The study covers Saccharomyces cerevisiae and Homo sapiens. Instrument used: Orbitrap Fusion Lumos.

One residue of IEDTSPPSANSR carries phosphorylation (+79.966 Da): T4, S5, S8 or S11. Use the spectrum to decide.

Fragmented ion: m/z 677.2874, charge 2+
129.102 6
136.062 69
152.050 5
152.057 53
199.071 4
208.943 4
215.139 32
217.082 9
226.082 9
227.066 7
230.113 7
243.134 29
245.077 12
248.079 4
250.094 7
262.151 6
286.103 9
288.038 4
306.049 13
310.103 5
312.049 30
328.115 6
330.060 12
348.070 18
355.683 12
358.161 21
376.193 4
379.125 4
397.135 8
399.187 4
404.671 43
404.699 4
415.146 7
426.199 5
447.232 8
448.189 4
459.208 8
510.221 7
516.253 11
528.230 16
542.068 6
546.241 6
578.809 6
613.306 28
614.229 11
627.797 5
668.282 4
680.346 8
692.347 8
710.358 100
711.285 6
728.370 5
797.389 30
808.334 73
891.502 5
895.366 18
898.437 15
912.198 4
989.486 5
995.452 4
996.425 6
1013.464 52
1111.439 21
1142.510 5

A fit to y7(2+) at 404.671, y5 at 614.229 and y7 at 808.334 is obtained with S8 and not with S5. Looking at y2 at 262.151, y3 at 376.193 and y4 at 447.232, the match is with S8, not with S11. S8 accounts for y7(2+) at 404.671, y7 at 808.334 and y8 at 895.366, which T4 cannot do. It is on S8, making the peptide IEDTSPPS(+79.97)ANSR.

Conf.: 99%
Explained peaks: DT-H2O internal at 199.071, a2 at 215.139, DT internal at 217.082, ED-H2O internal at 227.066, b2 at 243.134, ED internal at 245.077, y2 at 262.151, y7-H3PO4(2+) at 355.683, b3 at 358.161, y3 at 376.193, y7(2+) at 404.671, y4 at 447.232, y8(2+) at 448.189, b4 at 459.208, y5-H3PO4 at 516.253, b5-H2O at 528.230, b5 at 546.241, y6-H3PO4 at 613.306, y5 at 614.229, prec-H2O(2+) at 668.282, y7-H3PO4 at 710.358, y6 at 711.285, y8-H3PO4 at 797.389, y7 at 808.334, y8 at 895.366, y9-H3PO4 at 898.437, y9 at 996.425, y10-H3PO4 at 1013.464, y10 at 1111.439, y11-H3PO4 at 1142.510